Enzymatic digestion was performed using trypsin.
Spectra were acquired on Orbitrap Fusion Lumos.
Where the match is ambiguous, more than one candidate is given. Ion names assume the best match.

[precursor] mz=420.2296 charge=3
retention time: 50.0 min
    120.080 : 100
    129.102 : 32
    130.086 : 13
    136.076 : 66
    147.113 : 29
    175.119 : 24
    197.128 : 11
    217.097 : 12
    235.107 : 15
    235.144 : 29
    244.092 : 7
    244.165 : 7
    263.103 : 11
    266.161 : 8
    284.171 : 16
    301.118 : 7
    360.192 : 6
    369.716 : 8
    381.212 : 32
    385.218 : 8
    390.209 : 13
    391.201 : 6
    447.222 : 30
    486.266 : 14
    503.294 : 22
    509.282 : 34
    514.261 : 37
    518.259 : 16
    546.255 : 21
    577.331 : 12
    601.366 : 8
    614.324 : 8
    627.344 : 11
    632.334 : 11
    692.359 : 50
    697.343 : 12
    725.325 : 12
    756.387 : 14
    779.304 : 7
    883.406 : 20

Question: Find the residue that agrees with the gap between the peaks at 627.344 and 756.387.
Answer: A residue mass of 129.043, that of glutamate (E), matches the observed gap of 129.043.

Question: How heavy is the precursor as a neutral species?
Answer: Applying (m/z − 1.00728) × 3 yields 1257.667 Da.

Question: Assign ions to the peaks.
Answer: 175.119 -> y1, 390.209 -> y3, 503.294 -> y4, 632.334 -> y5, 385.218 -> b3, 514.261 -> b4, 627.344 -> b5, 756.387 -> b6, 486.266 -> y4-17, 614.324 -> y5-18, 120.080 -> b2-17(2+)

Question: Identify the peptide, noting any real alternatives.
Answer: RVEELELTNR
Match confidence: secure
Other contenders: -

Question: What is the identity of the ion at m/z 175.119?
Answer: m/z 175.119 is identified as y1, representing the last residue (R), charge 1+.

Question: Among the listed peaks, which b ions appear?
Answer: b3, b4, b5 and b6.

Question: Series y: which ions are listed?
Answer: y1, y3, y4 and y5.

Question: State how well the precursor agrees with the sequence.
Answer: Against the calculated m/z of 420.2298, the error is -0.6 ppm.